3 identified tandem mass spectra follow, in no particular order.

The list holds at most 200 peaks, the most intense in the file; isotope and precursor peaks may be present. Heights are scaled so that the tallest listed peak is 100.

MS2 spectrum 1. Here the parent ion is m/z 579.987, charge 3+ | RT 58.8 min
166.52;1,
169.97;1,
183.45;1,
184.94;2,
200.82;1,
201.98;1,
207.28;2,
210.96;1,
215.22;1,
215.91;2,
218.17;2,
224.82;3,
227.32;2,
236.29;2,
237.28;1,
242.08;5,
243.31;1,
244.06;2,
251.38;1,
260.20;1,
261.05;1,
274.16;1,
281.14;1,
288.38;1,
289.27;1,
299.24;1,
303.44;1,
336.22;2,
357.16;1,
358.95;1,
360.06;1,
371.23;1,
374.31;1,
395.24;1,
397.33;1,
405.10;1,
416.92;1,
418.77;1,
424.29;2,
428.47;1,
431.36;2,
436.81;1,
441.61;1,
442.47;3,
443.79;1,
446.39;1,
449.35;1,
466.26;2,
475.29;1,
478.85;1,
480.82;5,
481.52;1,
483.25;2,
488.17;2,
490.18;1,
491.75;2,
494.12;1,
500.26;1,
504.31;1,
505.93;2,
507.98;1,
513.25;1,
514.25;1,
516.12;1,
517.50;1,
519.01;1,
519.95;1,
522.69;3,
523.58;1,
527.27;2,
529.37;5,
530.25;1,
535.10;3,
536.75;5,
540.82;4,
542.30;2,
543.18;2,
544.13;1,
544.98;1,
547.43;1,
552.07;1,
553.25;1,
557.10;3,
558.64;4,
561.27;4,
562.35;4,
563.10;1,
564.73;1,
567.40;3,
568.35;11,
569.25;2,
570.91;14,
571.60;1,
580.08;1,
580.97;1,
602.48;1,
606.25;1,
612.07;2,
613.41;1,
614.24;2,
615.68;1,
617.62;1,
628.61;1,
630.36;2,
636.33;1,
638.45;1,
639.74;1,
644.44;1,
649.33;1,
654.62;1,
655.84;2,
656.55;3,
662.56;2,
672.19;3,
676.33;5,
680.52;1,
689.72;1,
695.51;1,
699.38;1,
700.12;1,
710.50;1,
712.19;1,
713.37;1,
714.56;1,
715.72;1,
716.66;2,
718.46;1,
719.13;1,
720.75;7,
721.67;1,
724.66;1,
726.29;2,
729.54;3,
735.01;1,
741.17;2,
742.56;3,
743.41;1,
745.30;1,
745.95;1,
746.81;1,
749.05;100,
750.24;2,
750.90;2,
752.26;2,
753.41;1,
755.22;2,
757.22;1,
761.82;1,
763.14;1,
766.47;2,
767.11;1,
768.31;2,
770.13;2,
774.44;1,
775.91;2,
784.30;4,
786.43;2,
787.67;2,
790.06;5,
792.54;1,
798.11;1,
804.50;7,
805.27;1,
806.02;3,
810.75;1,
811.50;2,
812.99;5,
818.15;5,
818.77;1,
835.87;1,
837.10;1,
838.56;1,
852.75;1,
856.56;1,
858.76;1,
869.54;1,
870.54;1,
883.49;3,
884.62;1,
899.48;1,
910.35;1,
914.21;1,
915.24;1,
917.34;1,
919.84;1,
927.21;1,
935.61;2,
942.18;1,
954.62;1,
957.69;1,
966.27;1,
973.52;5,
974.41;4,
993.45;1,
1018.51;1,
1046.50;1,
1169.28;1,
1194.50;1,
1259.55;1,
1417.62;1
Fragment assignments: 242.08 (b2), 442.47 (y8(2+)), 570.91 (y11(2+)), 655.84 (y13(2+)), 749.05 (y15(2+)), 784.30 (b8), 812.99 (y16(2+)), 883.49 (y8), 884.62 (y8+i)
Best match: LQGEGLSVAGIVC[+71.0371]HVGK [high]
Neutral mass: 1736.939 Da

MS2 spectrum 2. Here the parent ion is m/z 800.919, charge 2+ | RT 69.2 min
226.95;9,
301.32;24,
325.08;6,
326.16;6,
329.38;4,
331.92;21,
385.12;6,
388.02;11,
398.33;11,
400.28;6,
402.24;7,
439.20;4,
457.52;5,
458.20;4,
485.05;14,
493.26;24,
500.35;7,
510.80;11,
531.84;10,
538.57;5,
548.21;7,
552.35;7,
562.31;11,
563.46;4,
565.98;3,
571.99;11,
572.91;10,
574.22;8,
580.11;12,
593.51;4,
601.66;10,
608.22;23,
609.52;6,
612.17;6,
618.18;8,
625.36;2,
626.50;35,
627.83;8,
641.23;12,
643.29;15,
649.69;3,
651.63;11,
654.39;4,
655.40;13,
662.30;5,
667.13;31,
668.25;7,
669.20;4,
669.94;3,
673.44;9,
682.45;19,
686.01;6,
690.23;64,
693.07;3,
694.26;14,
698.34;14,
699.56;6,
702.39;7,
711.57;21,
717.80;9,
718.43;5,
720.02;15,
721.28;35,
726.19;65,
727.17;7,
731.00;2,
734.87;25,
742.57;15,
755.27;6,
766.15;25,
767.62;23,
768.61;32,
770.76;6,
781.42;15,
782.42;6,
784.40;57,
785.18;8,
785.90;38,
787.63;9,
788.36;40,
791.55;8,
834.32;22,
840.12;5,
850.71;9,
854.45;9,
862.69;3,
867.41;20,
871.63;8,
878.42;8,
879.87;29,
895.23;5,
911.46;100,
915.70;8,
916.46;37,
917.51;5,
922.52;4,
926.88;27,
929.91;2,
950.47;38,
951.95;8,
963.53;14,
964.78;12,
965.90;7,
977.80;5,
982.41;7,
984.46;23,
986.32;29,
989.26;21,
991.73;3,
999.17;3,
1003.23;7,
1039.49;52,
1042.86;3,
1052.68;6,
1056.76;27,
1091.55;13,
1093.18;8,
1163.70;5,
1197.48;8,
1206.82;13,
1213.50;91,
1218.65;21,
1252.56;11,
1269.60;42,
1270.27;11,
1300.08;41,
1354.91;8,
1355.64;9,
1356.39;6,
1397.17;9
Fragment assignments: 301.32 (y3), 331.92 (b3), 388.02 (y4), 562.31 (y5), 563.46 (y5+i), 690.23 (y6), 781.42 (b7-NH3), 782.42 (b7-NH3+i), 911.46 (b8), 916.46 (y8), 917.51 (y8+i), 1039.49 (b9), 1213.50 (b10), 1252.56 (y11-NH3), 1269.60 (y11)
Best match: LFAPQQILQC[+71.0371]SPAN [high]
Neutral mass: 1599.823 Da

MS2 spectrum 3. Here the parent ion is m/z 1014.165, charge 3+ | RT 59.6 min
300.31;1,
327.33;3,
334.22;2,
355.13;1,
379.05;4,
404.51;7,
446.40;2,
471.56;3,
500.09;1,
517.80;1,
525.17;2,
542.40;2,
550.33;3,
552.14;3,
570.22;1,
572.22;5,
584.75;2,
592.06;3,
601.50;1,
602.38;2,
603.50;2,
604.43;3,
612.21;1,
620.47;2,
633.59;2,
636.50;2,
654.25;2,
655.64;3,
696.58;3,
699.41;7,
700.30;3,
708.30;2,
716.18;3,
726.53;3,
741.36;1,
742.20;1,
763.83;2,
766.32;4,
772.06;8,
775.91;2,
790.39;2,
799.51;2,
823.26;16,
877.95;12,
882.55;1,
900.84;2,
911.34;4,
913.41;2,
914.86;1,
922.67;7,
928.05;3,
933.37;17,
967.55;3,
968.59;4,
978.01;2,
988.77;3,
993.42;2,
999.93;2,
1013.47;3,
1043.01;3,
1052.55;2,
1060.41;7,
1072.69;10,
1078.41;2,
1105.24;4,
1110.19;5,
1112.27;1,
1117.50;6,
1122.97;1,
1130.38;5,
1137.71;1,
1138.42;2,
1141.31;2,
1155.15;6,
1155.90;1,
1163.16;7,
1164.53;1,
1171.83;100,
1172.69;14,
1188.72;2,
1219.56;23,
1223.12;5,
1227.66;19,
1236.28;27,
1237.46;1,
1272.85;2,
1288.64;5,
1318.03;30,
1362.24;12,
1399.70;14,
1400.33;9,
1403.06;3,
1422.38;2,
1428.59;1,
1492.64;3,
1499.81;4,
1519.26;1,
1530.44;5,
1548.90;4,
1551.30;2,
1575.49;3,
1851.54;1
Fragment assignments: 552.14 (b5-H2O), 699.41 (b6), 700.30 (b6+i), 766.32 (y7), 823.26 (y8), 877.95 (y17(2+)), 933.37 (y25(3+) or y18-H2O(2+)), 1117.50 (y11-NH3), 1171.83 (y22(2+)), 1219.56 (b22(2+)), 1236.28 (y23(2+)), 1318.03 (y24(2+)), 1362.24 (b25(2+)), 1400.33 (b12), 1499.81 (b13)
Best match: SGVYYEPSC[+71.0371]TQNVNHGVLVVGYGDLNGK [high]
Neutral mass: 3039.473 Da

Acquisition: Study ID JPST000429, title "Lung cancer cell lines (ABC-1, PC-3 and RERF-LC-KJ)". The biological source of the sample is Homo sapiens. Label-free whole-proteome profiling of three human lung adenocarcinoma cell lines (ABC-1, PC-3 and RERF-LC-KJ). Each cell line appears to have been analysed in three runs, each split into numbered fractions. Sample details: strain: ABC-1; material: cells; health: lung adenocarcinoma. Protease for the digest: trypsin. Spectra from LTQ Orbitrap, fragmentation method CID. Fragment tolerance: 0.5 m/z.